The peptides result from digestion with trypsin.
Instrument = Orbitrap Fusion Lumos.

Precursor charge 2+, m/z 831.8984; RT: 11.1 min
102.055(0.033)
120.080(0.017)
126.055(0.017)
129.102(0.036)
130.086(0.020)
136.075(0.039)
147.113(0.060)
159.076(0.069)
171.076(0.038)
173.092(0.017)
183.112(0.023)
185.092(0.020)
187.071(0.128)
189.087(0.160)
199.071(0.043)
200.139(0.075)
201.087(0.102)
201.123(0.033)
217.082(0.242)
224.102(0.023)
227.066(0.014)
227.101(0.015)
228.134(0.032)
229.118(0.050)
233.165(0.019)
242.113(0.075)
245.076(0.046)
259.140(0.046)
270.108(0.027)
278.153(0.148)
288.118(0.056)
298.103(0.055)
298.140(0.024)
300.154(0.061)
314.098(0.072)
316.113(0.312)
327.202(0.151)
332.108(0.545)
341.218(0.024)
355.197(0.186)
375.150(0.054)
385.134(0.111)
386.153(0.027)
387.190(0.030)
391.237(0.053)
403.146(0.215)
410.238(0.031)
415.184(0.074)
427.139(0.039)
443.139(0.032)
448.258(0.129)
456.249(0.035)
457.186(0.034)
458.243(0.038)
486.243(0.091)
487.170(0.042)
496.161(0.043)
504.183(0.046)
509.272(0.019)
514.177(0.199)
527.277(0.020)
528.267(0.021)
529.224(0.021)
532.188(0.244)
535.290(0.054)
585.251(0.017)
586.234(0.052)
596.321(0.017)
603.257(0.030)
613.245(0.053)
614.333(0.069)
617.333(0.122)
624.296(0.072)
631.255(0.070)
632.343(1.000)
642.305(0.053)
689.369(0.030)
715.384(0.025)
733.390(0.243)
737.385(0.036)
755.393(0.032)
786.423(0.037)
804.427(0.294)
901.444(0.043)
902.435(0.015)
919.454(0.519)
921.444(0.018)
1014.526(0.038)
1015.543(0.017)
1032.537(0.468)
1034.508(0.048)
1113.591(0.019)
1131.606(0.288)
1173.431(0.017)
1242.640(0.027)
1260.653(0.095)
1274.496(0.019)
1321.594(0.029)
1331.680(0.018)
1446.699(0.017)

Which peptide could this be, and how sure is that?
SEDAEVLDATPSGIMK (99%)

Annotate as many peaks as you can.
147.113 = y1+, 278.153 = y2+, 391.237 = y3+, 448.258 = y4+, 535.290 = y5+, 632.343 = y6+, 733.390 = y7+, 804.427 = y8+, 919.454 = y9+, 1032.537 = y10+, 1131.606 = y11+, 1260.653 = y12+, 1331.680 = y13+, 217.082 = b2+, 332.108 = b3+, 403.146 = b4+, 532.188 = b5+, 631.255 = b6+, 129.102 = y1-H2O+, 130.086 = y1-NH3+, 614.333 = y6-H2O+, 715.384 = y7-H2O+, 786.423 = y8-H2O+, 901.444 = y9-H2O+, 902.435 = y9-NH3+, 1014.526 = y10-H2O+, 1113.591 = y11-H2O+, 1242.640 = y12-H2O+, 199.071 = b2-H2O+, 314.098 = b3-H2O+, 385.134 = b4-H2O+, 514.177 = b5-H2O+, 613.245 = b6-H2O+, 189.087 = a2+, 375.150 = a4+, 603.257 = a6+, 159.076 = internal DA-CO, 173.092 = internal AT, 185.092 = internal PS, 187.071 = internal DA, 201.087 = internal AE, 201.123 = internal EV-CO, 224.102 = internal PSG-H2O, 227.066 = internal ED-H2O, 229.118 = internal EV, 242.113 = internal PSG, 245.076 = internal ED, 270.108 = internal DAT-H2O, 288.118 = internal DAT, 298.103 = internal EDA-H2O, 300.154 = internal AEV, 316.113 = internal EDA, 355.197 = internal PSGI, 415.184 = internal DAEV, 102.055 = immonium E

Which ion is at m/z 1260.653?
m/z: 1260.653 | Ion: y12+ | Description: the last 12 residues (EVLDATPSGIMK), charge 1+

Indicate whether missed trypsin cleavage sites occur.
It has none.

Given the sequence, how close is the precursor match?
From the calculated m/z, 831.8982, an error of +0.3 ppm follows.